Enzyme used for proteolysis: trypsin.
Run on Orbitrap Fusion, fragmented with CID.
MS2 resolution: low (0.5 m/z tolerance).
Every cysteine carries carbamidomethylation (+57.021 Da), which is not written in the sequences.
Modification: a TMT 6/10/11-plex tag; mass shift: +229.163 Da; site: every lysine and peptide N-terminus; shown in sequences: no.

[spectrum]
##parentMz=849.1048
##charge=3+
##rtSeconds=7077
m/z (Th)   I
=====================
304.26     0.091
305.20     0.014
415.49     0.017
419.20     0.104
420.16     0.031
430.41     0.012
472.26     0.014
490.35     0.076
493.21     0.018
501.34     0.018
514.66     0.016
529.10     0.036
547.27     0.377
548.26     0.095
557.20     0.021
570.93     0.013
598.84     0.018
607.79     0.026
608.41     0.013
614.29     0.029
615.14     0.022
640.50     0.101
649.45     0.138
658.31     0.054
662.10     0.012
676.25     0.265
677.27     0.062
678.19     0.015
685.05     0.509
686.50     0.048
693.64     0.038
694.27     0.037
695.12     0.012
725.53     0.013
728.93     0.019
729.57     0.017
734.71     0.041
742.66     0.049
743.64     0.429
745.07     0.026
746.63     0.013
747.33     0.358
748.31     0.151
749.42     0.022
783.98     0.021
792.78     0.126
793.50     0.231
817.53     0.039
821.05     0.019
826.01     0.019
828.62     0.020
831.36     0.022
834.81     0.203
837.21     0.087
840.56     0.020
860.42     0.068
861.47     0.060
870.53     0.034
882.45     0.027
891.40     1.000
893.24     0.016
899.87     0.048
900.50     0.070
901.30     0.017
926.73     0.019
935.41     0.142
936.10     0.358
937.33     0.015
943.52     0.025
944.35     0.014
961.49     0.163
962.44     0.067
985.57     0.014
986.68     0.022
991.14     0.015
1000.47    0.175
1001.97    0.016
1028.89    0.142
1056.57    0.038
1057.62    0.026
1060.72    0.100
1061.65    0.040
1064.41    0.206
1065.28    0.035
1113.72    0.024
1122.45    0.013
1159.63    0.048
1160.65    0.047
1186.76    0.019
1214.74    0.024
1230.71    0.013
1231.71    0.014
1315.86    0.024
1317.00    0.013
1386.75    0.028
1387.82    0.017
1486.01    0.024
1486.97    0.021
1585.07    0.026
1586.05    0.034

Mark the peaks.
891.40 = b17-H2O²⁺ | 685.05 = b13-H2O²⁺ | 743.64 = b14²⁺ | 547.27 = y5 | 747.33 = y7 | 676.25 = y6 | 1064.41 = b21²⁺ | 834.81 = b16-H2O²⁺ | 1000.47 = b19²⁺ | 961.49 = y9 | 748.31 = y7 isotope | 1028.89 = b20²⁺ | 935.41 = b18²⁺ | 649.45 = b12-H2O²⁺ | 792.78 = b15²⁺ | 419.20 = y3 | 1060.72 = y10 | 548.26 = y5 isotope | 304.26 = y2 | 490.35 = y4 | 860.42 = y8 | 962.44 = y9 isotope | 677.27 = y6 isotope | 1159.63 = y11 | 1061.65 = y10 isotope | 1056.57 = b9 | 870.53 = b7 | 420.16 = y3 isotope | 614.29 = b4 | 1386.75 = b13 | 1057.62 = b9 isotope | 1585.07 = b15 | 943.52 = y9-H2O | 1113.72 = b10 | 1315.86 = b12 | 1214.74 = b11 | 783.98 = b15-H2O²⁺ | 1387.82 = b13 isotope | 944.35 = y9-H2O isotope | 1317.00 = b12 isotope

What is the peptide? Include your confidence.
EAALAGQDAGTTAVVTLAEGADER
Match confidence: 99%

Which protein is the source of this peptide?
Membrane-associated apoptosis protein (PAPYR_1946, A0ABQ8UUG7), residues 572 to 595.

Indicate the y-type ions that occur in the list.
y2, y3, y4, y5, y6, y7, y8, y9, y10 and y11.